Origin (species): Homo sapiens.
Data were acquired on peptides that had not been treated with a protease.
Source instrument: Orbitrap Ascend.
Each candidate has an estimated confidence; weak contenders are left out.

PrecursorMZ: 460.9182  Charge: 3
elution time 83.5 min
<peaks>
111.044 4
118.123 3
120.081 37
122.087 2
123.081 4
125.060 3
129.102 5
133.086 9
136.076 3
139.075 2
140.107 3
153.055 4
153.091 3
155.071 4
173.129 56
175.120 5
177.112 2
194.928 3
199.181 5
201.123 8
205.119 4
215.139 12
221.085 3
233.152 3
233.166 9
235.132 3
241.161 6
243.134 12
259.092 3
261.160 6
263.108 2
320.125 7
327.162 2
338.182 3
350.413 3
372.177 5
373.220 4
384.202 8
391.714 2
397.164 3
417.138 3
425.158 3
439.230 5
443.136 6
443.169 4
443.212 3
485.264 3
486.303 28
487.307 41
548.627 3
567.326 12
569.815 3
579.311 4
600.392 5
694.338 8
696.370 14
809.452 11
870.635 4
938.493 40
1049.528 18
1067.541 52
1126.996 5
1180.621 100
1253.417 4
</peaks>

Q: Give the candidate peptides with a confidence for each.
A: TVIEELEKTYR
Match probability: 99%

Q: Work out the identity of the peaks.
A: y1 = 175.120 | y2 = 338.182 | y3 = 439.230 | y4 = 567.326 | y5 = 696.370 | y6 = 809.452 | y7 = 938.493 | y8 = 1067.541 | y9 = 1180.621 | b2 = 201.123 | y8-H2O = 1049.528 | a2 = 173.129 | int. IE-CO = 215.139 | int. IE = 243.134 | int. EE = 259.092 | int. IEE = 372.177 | int. IEEL = 485.264 | Y immonium = 136.076

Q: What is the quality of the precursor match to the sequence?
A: Theoretical m/z 460.9172; mass error +2.3 ppm.

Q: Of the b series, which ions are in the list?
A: b2.